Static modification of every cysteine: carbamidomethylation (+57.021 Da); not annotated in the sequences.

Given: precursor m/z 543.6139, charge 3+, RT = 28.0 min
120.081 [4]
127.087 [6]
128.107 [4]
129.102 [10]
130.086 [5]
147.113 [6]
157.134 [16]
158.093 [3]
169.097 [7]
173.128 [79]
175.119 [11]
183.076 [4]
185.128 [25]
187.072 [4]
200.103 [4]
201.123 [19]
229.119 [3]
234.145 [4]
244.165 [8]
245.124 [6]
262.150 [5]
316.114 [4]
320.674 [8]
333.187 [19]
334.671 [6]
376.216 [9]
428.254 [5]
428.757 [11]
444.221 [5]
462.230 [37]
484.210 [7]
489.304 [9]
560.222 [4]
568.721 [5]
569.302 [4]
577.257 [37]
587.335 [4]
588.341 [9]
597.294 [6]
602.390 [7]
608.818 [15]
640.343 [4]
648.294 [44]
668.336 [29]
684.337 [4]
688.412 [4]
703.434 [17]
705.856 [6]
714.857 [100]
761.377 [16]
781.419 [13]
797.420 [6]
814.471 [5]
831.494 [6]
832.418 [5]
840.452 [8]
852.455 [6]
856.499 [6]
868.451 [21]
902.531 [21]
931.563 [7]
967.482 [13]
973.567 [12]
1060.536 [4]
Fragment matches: {"y1 +R": 175.12, "y2 +S": 262.15, "y3 +A": 333.19, "y4 +E": 462.23, "y5 +D": 577.26, "y6 +A": 648.29, "y7 +L": 761.38, "y8 +A": 832.42, "y10 +DL": 1060.54, "y11++ +R": 608.82, "y13++ +PD": 714.86, "b2 +SL": 201.12, "b5 +PDR": 569.30, "b6 +D": 684.34, "b7 +L": 797.42, "b8 +A": 868.45, "y1-NH3": 158.09, "y2-NH3": 245.12, "y4-H2O": 444.22, "y13-H2O++": 705.86, "a2": 173.13, "a8": 840.45, "int LA-CO": 157.13, "int LA": 185.13, "int AD": 187.07, "int DL": 229.12, "int ADE": 316.11, "int PDRDLA": 668.34}
What it could be:
1. SLPDRDLALADEASR	confident
Modified residues: none | Molecular formula: C67H113N21O26 | Precursor error: +2.0 ppm | Intensity explained: 67% | Backbone bonds with an ion: 12 of 14 | Organism: Homo sapiens | Order not fixed by the main ion series: S1-L2, P3-D4

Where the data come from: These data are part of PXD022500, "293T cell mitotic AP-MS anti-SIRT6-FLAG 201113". Sample origin: Homo sapiens. Sample conditions: strain: HEK293T; material: cells; treatment: paclitaxel (mitotic arrest); time: mitosis; medium: DMEM with 10% fetal bovine serum; extract: anti-FLAG immunoprecipitation, in-gel digest. Protease for the digest: trypsin. Instrument = Q Exactive HF; fragmentation = HCD.